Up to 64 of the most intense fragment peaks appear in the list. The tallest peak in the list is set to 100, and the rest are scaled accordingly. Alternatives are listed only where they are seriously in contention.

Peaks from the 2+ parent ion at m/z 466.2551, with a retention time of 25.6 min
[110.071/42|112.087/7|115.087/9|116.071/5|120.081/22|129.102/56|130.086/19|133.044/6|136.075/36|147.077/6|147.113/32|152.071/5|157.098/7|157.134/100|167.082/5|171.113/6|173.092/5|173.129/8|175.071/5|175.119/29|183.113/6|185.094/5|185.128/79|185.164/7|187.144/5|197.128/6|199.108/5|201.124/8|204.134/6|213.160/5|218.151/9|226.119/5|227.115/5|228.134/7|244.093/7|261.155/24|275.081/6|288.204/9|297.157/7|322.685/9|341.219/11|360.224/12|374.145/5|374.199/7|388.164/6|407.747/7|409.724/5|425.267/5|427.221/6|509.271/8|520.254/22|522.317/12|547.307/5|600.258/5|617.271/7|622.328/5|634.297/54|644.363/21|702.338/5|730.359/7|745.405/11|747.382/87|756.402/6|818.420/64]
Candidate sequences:
1) LALNC(cam)VGGK, probability 99%
Monoisotopic mass: 930.4957 Da | Explained intensity: 60% | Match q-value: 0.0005 | Order not fixed by the main ion series: none
Identified fragments: 147.113 [y1+], 204.134 [y2+], 261.155 [y3+], 360.224 [y4+], 520.254 [y5+], 634.297 [y6+], 747.382 [y7+], 374.199 [y7++], 818.420 [y8+], 185.128 [b2+], 129.102 [y1-H2O+], 130.086 [y1-NH3+], 617.271 [y6-NH3+], 730.359 [y7-NH3+], 157.134 [a2+], 157.098 [internal VG], 228.134 [internal LN], 275.081 [internal NC(cam)], 388.164 [internal LNC(cam)], 133.044 [immonium C(cam)]

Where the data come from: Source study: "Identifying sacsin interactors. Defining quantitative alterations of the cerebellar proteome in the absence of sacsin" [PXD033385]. The study covers Homo sapiens and Mus musculus. Experimental condition: strain: C57BL/6; material: cerebellum; genotype: Sacs knockout; extract: whole tissue lysate (8 M urea); method: Orbitrap Exploris 480. Peptides were generated by digestion with trypsin. Fragmentation mode: HCD.